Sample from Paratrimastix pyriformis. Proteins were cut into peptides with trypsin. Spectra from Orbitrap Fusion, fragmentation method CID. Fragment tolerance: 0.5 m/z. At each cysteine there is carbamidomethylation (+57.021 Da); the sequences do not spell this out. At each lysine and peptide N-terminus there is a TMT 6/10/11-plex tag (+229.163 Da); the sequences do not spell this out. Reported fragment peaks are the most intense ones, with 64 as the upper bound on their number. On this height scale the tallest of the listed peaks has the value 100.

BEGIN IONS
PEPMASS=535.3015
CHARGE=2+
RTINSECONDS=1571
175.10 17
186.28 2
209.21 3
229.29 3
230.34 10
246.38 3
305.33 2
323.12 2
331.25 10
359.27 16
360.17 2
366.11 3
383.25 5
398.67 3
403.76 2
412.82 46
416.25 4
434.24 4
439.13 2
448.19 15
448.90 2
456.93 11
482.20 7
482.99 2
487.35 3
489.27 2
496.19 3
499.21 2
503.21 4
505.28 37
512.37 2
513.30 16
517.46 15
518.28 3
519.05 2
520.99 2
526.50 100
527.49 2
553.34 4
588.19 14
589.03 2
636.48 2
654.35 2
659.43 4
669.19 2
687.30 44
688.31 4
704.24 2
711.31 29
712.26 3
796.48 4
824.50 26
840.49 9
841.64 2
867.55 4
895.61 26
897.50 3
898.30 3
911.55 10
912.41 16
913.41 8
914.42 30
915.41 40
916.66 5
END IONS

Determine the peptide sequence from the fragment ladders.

Precursor record: m/z 535.3015 | charge 2+ | neutral mass 1068.588 Da.

y series (read from the C-terminus; start 19.018, water plus a proton):
y1 175.10: +156.08 = R
y3 383.25: +208.15 = a gap, perhaps A + H
y4 482.20: +98.95 = V
y5 553.34: +71.14 = A
y7 711.31: +157.97 = a gap, perhaps A + S, or G + T
Interval from the last y ion to the full peptide (MH+): 358.29 = E with the terminal +229.16

b ions, from the N-terminus, starting at a proton (1.007):
b1 359.27: +358.26 = E with the terminal +229.16
b2 416.25: +56.98 = G
b3 517.46: +101.21 = T
b4 588.19: +70.73 = A
b5 687.30: +99.11 = V
b6 824.50: +137.20 = H
b7 895.61: +71.11 = A
From the last b ion up to MH+ less water: 155.98 = R

This spectrum was matched to EGTAVHAR, which has a computed mass of 1068.588 Da.

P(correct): 99%
Ions assigned: y(1) (175.10); y(2)-17 (229.29); a(1) (331.25); b(1) (359.27); b(1) M+1 (360.17); y(3)-17 (366.11); y(3) (383.25); b(6)(2+) (412.82); b(2) (416.25); b(7)(2+) (448.19); y(4) (482.20); a(3) (489.27); b(3)-18 (499.21); b(3) (517.46); b(3) M+1 (518.28); precursor-18(2+) (526.50); y(5) (553.34); b(4) (588.19); b(4) M+1 (589.03); a(5) (659.43); b(5) (687.30); b(5) M+1 (688.31); y(7) (711.31); y(7) M+1 (712.26); a(6) (796.48); b(6) (824.50); a(7) (867.55); b(7) (895.61)